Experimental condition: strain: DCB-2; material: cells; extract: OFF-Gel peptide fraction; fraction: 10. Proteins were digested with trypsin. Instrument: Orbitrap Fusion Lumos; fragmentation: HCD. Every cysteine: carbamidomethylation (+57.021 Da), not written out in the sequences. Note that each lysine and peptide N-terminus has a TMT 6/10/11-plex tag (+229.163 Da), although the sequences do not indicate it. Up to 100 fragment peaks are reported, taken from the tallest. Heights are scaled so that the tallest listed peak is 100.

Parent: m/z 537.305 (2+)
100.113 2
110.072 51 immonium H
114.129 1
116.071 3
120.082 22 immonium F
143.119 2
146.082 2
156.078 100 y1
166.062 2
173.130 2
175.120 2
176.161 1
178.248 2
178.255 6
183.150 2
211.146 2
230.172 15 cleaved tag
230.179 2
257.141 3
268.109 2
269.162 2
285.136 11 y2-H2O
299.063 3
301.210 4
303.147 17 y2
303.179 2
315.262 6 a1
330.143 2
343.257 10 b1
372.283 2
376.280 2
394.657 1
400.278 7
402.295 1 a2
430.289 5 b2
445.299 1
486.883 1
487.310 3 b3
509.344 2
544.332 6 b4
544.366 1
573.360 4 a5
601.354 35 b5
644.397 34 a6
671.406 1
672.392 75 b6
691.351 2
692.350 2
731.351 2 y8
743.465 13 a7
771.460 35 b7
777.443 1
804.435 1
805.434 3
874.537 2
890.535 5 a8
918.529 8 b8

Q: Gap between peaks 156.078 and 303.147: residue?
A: Between the peaks lies a gap of 147.069, matching phenylalanine (F), for which the residue mass is 147.068.

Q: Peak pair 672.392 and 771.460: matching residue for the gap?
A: Taking the difference yields 99.068, in agreement with valine (V), residue mass 99.068.

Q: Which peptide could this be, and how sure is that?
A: LSGGGAVFH [0.99]

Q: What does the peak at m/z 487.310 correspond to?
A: m/z 487.310 corresponds to b3, i.e. the first 3 residues (LSG), charge 1+.

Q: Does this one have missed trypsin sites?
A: No.

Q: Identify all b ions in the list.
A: b1, b2, b3, b4, b5, b6, b7 and b8.

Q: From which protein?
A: lipoate--protein ligase (Dhaf_2894, B8FYJ4), residues 75 to 83.